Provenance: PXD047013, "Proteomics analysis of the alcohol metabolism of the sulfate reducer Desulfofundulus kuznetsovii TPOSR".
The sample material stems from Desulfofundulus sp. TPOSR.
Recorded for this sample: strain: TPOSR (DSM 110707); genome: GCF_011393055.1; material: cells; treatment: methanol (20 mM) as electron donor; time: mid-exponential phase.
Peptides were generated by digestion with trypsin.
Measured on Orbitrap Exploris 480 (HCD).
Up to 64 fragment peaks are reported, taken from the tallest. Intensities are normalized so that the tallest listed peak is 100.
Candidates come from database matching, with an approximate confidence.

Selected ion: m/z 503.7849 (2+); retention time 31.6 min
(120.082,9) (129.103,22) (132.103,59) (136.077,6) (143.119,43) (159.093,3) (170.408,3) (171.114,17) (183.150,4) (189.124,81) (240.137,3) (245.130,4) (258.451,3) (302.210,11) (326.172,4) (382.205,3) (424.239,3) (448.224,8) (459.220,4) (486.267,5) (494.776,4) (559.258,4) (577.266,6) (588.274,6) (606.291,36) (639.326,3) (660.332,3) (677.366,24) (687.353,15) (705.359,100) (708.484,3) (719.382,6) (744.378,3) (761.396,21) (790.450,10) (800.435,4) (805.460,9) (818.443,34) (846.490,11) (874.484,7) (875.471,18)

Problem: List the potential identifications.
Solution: KEGGSFVIGL (confident)

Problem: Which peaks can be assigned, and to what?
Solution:
- 120.082: imm. F
- 132.103: y1
- 171.114: y2-H2O
- 189.124: y2
- 240.137: b2-H2O
- 302.210: y3
- 459.220: b5
- 494.776: prec-H2O²⁺
- 588.274: b6-H2O
- 606.291: b6
- 677.366: a7
- 687.353: b7-H2O
- 705.359: b7
- 790.450: a8
- 800.435: b8-H2O
- 818.443: b8
- 875.471: b9

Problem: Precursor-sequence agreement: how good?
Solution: From the calculated m/z, 503.7820, an error of +5.7 ppm follows.